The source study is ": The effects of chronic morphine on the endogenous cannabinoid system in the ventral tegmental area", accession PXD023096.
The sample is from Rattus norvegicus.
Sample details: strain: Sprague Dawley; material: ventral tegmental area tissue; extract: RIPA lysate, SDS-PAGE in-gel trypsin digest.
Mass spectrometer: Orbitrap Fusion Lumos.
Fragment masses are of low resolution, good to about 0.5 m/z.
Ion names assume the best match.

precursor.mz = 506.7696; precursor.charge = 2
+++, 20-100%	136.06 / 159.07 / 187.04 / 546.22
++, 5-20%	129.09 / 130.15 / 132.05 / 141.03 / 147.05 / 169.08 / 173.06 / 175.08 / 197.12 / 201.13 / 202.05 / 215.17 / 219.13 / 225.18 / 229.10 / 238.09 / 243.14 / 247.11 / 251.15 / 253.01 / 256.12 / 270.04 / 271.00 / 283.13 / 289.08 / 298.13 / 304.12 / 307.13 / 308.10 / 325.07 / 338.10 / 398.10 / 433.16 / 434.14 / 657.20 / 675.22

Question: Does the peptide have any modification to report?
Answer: Yes. On the peptide: ammonia loss on the N-terminus.

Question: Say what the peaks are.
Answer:
y1 +R 175.08
y2 +E 304.12
y3 +E 433.16
y4 +L 546.22
y5 +E 675.22
b2 +[Ammonia-loss]-QI 225.18
y5-H2O 657.20
a2 197.12
b3 or y5^2+ 338.10

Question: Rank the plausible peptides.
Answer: [Ammonia-loss]-QILELEER, probability 0.99

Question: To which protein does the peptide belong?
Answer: Alpha-internexin (Ina, P23565), residues 339 to 346.

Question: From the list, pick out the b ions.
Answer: b2.

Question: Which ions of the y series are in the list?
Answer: y1, y2, y3, y4 and y5.